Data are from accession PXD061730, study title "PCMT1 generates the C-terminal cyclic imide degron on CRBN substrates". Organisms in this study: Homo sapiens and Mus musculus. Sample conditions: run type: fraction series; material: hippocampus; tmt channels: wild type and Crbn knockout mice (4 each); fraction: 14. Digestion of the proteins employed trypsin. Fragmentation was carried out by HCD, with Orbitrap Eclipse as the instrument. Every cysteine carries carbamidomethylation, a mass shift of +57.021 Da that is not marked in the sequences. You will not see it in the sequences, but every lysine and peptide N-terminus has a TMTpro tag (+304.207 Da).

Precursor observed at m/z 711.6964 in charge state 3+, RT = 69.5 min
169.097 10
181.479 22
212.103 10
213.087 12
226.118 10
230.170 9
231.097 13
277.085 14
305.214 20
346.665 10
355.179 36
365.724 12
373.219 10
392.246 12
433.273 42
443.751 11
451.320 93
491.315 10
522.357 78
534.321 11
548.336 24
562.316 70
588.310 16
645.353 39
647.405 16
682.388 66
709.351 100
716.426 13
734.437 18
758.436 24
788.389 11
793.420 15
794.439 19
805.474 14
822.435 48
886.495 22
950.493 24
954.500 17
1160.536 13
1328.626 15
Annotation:
* 373.22 = y3
* 588.31 = y6
* 788.39 = y8
* 392.25 = b1
* 491.32 = b2
* 548.34 = b3
* 647.41 = b4
* 734.44 = b5
* 805.47 = b6
* 716.43 = b5-18
* 305.21 = cleaved tag
Best candidate: SVGVSAPAGGQ[Deamidated]EAEGSAPTR 0.90
PTMs: deamidation on Q11; Calculated monoisotopic mass: 2132.0670 Da; Error: +0.2 ppm; Intensity explained: 16%; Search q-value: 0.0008; Protein: Megakaryocyte-associated tyrosine-protein kinase (Matk, P41242); Position in protein: 482-501; Neutral mass: 2132.067 Da